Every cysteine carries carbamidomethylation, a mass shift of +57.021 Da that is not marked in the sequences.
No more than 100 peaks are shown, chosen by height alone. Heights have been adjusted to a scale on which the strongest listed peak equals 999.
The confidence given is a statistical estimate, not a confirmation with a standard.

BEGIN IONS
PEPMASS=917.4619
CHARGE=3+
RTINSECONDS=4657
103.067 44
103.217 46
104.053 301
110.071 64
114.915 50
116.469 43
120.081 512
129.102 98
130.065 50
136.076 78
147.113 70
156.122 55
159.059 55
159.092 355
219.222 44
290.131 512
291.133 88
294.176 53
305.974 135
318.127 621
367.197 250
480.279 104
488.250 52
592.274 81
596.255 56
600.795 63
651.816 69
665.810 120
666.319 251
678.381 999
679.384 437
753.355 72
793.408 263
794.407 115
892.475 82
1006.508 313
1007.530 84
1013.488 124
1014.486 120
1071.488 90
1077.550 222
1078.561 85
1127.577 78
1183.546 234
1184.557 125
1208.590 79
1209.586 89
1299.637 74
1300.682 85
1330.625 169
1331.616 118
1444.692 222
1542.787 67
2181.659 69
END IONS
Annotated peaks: y1 +K = 147.113, y3 +GY = 367.197, y4 +I = 480.279, y6 +PT = 678.381, y7 +D = 793.408, y8 +V = 892.475, y9 +N = 1006.508, y10 +A = 1077.550, y11 +M = 1208.590, b2 +MW = 318.127, b11 = 1183.546, b11^2 = 592.274, b12 +F = 1330.625, b12^2 = 665.810, b14 +LV = 1542.787, y1-H2O = 129.102, a2 = 290.131, imm M = 104.053, imm H = 110.071, imm F = 120.081, imm Y = 136.076, imm W = 159.092, a2 13C = 291.133, y6 13C = 679.384, y7 13C = 794.407, y10 13C = 1078.561, b11 13C = 1184.557, y11 13C = 1209.586
Likeliest peptide: MWISSAEHAGLFLVMANVDPTIGYK, probability 0.99
PTMs: none
Molecular formula: C126H192N30O35S2
Calculated mass: 2749.3608 Da
Mass error: +1.1 ppm
Explained intensity: 75%
Neutral mass: 2749.364 Da

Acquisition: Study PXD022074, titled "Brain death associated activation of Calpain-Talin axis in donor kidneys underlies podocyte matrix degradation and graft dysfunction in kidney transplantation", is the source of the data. Material from Homo sapiens was analysed. The proteins were cleaved with trypsin. The spectra were recorded on Q Exactive HF.